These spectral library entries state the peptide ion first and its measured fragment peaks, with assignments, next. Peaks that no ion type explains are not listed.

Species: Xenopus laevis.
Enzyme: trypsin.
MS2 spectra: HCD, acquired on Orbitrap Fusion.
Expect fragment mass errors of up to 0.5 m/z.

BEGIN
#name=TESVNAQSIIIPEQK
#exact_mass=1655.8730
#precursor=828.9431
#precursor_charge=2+
203.08 | 86 a2
231.15 | 122 b2
275.14 | 127 y2
300.07 | 119 b3-H2O
318.24 | 88 b3
399.25 | 85 b4-H2O
501.23 | 1000 y4
502.19 | 116 y4 isotope
514.20 | 79 b5-NH3
614.24 | 147 y5
670.31 | 81 y12++
727.40 | 85 y6
927.50 | 123 y8
928.45 | 78 y8 isotope
1025.52 | 91 b10-H2O
1055.64 | 79 y9
1126.55 | 83 y10
1240.68 | 122 y11
END
Certainty: near certain